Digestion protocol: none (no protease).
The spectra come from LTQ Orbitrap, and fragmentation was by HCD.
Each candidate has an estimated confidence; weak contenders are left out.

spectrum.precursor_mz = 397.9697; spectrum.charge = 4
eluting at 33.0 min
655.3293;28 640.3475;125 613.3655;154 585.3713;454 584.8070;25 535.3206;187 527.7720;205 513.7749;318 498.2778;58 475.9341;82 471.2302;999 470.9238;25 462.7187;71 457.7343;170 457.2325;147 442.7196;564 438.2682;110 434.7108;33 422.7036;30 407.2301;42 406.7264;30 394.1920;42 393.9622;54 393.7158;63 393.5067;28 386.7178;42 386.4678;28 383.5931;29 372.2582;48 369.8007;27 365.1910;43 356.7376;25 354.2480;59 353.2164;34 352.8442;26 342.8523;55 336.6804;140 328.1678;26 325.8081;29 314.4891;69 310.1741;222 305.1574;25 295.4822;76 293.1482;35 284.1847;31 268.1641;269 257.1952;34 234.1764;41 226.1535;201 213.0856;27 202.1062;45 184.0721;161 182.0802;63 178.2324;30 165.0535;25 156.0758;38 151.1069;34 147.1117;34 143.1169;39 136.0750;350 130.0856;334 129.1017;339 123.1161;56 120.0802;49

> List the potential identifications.
PDRFRPDGLPKKY
Certainty: almost certain
Close rivals: none close

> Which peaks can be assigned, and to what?
| m/z | ion |
|---|---|
| 120.0802 | immonium F |
| 136.0750 | immonium Y |
| 182.0802 | y1 |
| 213.0856 | b2 |
| 226.1535 | int PK |
| 257.1952 | int KK |
| 268.1641 | y4(2+) |
| 293.1482 | y2-NH3 |
| 295.4822 | b7(3+) |
| 310.1741 | y2 |
| 314.4891 | b8(3+) |
| 328.1678 | b5-NH3(2+) |
| 336.6804 | b5(2+) |
| 353.2164 | y6(2+) |
| 354.2480 | int PKK |
| 393.7158 | parent-NH3(4+) |
| 393.9622 | parent-NH3(4+) 13C |
| 438.2682 | y3 |
| 442.7196 | b7(2+) |
| 462.7187 | b8-NH3(2+) |
| 471.2302 | b8(2+) |
| 527.7720 | b9(2+) |
| 535.3206 | y4 |
| 640.3475 | b11(2+) |
| 655.3293 | b5-NH3 |

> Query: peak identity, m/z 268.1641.
The peak at m/z 268.1641 is the ion y4(2+), which here means the last 4 residues (PKKY), charge 2+.

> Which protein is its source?
Serum amyloid A-4 protein (SAA4, P35542), residues 118 to 130.

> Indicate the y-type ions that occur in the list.
y1, y2, y3, y4 and y6.

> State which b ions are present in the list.
b2, b5, b7, b8, b9 and b11.